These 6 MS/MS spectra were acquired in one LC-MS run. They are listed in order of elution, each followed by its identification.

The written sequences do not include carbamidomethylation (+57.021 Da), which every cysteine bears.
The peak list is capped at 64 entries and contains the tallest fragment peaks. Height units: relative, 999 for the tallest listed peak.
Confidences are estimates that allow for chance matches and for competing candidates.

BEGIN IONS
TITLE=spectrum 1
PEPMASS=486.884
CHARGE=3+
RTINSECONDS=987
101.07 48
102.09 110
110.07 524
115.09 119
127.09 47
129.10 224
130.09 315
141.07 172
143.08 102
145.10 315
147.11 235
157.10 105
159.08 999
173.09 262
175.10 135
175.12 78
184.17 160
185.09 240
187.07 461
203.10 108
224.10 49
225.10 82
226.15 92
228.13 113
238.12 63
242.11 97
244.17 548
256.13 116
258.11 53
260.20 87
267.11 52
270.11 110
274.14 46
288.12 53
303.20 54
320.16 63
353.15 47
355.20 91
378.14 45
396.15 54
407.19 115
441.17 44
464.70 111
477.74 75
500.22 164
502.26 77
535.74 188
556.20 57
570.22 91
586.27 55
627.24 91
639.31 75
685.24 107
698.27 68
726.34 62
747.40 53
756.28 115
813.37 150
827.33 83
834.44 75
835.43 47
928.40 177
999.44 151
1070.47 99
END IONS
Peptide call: DATTAADSSHEEPK 99%
Elemental formula: C58H91N17O27
Fragment annotation: a2 159.08; y2 244.17; Imm-H 110.07; b2 187.07; int AT-CO 145.10; y1-NH3 130.09; int AT 173.09; int TT-H2O 185.09; y1 147.11; y1-H2O 129.10; y10^2 535.74; y8 928.40; y9^2 500.22; y9 999.44; y7 813.37; int AA-CO 115.09; int ATT-H2O 256.13; y7^2 407.19; y8^2 464.70; b3-H2O 270.11; int TT 203.10; int AA 143.08; y10 1070.47; y2-H2O 226.15; y3-H2O 355.20; int SH 225.10; y4 502.26; y5 639.31; y5^2 320.16; y6 726.34; y11^2 586.27; int HEE 396.15; int AAD 258.11; b3 288.12; int HE 267.11; int ATT 274.14; int HEE-H2O 378.14; int SSHE 441.17

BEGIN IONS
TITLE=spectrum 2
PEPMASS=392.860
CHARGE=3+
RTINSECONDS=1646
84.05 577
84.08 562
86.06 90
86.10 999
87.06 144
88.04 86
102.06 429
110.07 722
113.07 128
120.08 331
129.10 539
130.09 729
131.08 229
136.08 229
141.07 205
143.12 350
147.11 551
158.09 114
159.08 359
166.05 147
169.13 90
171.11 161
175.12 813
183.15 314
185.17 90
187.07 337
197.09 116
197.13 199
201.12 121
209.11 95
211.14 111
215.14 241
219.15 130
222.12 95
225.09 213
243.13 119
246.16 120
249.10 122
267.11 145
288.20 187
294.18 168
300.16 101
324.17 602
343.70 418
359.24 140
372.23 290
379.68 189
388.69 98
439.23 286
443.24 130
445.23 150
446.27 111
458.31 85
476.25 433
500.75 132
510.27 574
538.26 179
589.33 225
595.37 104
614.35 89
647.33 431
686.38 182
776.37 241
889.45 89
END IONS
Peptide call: TGELEHATYR 99%
Elemental formula: C50H77N15O18
Fragment annotation: Imm-L/I 86.10; y1 175.12; Imm-H 110.07; y5^2 324.17; Imm-E-H2O 84.05; y4 510.27; y5 647.33; Imm-E 102.06; b2 159.08; y3 439.23; y6 776.37; a2 131.08; Imm-Y 136.08; b2-H2O 141.07; y6-H2O^2 379.68; y9^2 538.26; y7^2 445.23; y8-H2O^2 500.75; y1-NH3 158.09; int GEL 300.16; y6^2 388.69; y7 889.45

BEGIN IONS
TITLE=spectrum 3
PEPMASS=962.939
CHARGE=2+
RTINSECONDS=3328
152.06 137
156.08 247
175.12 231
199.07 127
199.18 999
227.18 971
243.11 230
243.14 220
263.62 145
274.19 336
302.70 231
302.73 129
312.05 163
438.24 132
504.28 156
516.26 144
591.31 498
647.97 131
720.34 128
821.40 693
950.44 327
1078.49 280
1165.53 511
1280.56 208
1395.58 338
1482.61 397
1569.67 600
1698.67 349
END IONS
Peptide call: LLESSDDSQETESTEVR 99%
Elemental formula: C76H125N21O37
Fragment annotation: a2 199.18; b2 227.18; y7 821.40; y14 1569.67; y10 1165.53; y5 591.31; y13 1482.61; y15 1698.67; y12 1395.58; y2 274.19; y8 950.44; y9 1078.49; y1 175.12; int LE 243.14; y11 1280.56; y4 504.28; y6 720.34

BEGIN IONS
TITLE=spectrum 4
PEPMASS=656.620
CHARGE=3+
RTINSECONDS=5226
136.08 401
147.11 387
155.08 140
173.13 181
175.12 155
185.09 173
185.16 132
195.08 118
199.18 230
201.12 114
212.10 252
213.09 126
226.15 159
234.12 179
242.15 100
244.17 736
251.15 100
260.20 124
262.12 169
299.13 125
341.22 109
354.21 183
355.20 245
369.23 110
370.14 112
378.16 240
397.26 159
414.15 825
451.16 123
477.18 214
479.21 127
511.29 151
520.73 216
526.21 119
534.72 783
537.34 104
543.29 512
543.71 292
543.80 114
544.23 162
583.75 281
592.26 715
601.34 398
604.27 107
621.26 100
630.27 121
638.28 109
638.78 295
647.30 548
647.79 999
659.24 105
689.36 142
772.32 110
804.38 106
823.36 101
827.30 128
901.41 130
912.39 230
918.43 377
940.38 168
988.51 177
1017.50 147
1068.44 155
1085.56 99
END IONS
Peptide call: NPDFDCTTVNDYEHIK 99%
Elemental formula: C84H122N22O31S
Fragment annotation: Imm-Y 136.08; y1 147.11; y7 918.43; b2 212.10; y3 397.26; y8 1017.50; y5 689.36; y7-NH3 901.41; a3 299.13; y2 260.20; b2-NH3 195.08; y6 804.38

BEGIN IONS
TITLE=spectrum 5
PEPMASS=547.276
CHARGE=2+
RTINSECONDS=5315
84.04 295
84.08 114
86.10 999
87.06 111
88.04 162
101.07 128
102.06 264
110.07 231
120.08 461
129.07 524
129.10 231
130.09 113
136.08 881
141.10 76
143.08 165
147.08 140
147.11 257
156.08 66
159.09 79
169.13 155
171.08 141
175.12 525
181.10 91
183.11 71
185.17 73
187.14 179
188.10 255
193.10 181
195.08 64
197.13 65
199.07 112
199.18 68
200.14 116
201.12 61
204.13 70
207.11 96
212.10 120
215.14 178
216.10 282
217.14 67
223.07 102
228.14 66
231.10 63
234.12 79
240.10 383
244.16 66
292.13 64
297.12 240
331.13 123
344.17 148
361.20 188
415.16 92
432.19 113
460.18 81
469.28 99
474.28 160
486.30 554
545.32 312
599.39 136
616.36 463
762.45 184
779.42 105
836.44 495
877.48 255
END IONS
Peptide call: EQGYAALWR 99%
Elemental formula: C50H72N14O14
Fragment annotation: Imm-L/I 86.10; Imm-Y 136.08; y1 175.12; y7 836.44; y5 616.36; b2-H2O 240.10; y4 545.32; Imm-E-H2O 84.04; a1 102.06; b3-H2O 297.12; y2 361.20; int AA 143.08; y3 474.28; y2-NH3 344.17; Imm-Q 101.07; y6 779.42; b4-H2O 460.18; Imm-W 159.09; int GYA 292.13
Looks chimeric with: NTDYIPTLR/2 at m/z 546.79, with b2 216.10; b3 331.13; y4 486.30; y5 599.39; y6 762.45; y7 877.48

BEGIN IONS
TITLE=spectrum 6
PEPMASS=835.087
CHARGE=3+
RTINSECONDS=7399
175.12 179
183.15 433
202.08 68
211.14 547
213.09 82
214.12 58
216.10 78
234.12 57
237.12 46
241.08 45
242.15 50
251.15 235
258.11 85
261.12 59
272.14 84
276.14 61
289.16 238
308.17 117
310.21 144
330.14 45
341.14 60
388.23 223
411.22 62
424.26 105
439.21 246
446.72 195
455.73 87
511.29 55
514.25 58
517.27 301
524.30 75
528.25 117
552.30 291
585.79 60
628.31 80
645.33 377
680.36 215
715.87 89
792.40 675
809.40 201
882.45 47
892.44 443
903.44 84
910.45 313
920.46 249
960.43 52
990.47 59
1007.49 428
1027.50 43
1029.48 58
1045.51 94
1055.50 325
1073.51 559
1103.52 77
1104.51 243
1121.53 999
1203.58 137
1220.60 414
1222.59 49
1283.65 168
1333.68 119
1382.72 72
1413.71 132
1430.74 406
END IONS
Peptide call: LHGMIQETYPLVNSQFQEVNR 99%
Elemental formula: C110H171N31O34S
Fragment annotation: y9 1121.53; y6 792.40; b9 1073.51; int PL 211.14; b8-H2O 892.44; int PL-CO 183.15; y8 1007.49; y10 1220.60; y12 1430.74; y5 645.33; b9-H2O 1055.50; b8 910.45; y4 517.27; b5 552.30; y7 920.46; b4 439.21; y9-NH3 1104.51; y2 289.16; b2 251.15; y3 388.23; b6 680.36; b7 809.40; b8-H2O^2 446.72; y1 175.12; b11 1283.65; int PLV 310.21; y10-NH3 1203.58; y12-NH3 1413.71; y11 1333.68; b3 308.17; b9-H2O^2 528.25; int PLVN 424.26; a9 1045.51; y12^2 715.87; b8^2 455.73; int QE 258.11; y7-NH3 903.44; y2-NH3 272.14; y5-NH3 628.31; int SQ 216.10; y9-H2O 1103.52; a5 524.30; b12 1382.72; int NS 202.08; a4 411.22; int QF 276.14; b10^2 585.79; int YP 261.12; y8-NH3 990.47; int VN 214.12; int PLVNS 511.29; int IQ 242.15; a8 882.45; int NSQ 330.14

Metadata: Species in the dataset: Caenorhabditis elegans and Homo sapiens. The sample was digested using trypsin. The mass spectrometer used was Q Exactive HF, with HCD as the fragmentation method.